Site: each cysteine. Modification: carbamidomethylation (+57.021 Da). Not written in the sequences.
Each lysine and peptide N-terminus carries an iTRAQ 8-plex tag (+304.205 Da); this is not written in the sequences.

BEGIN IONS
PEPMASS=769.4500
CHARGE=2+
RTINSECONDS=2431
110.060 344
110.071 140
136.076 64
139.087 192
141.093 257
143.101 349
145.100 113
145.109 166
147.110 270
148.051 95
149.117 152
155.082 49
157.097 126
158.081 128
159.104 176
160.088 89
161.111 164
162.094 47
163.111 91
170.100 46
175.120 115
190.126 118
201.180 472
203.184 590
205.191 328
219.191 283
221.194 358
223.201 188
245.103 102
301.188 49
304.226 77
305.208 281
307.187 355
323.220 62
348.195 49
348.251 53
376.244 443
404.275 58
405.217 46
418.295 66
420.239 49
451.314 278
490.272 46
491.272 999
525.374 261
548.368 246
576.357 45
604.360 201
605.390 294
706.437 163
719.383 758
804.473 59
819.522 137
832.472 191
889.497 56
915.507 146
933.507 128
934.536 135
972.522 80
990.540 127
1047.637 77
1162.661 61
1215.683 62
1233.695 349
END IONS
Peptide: ADIDLTGPK
Confidence: almost certain
Other candidates: nothing close
Modified residues: only the fixed ones
Molecular formula: C54[13C]14H116N16[15N]2O21
Theoretical neutral mass: 1536.8973 Da
Precursor error: -7.7 ppm
Share of listed intensity explained: 41%
Backbone bonds with an ion: 8 of 8
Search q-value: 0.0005
Order taken from the database: none
Assigned peaks: 305.208 -> cleaved tag, 348.251 -> a1, 376.244 -> b1, 451.314 -> y1, 491.272 -> b2, 548.368 -> y2, 576.357 -> a3, 604.360 -> b3, 605.390 -> y3, 706.437 -> y4, 719.383 -> b4, 804.473 -> a5, 819.522 -> y5, 832.472 -> b5, 915.507 -> b6-H2O, 933.507 -> b6, 934.536 -> y6, 972.522 -> b7-H2O, 990.540 -> b7, 1047.637 -> y7, 1162.661 -> y8

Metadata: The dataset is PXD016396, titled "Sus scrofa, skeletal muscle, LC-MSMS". The sample was taken from Sus scrofa domesticus. Sample conditions: run type: fraction series; strain: Duroc x Landrace x Large White crossbred; material: longissimus dorsi skeletal muscle; multiplexed diets: control (1.31% lysine), lysine deficiency (0.83% lysine), lysine rescue, pooled reference; fraction: 10. The protein sample was treated with trypsin for digestion. Mass spectrometer: Orbitrap Fusion. Fragmentation method: HCD.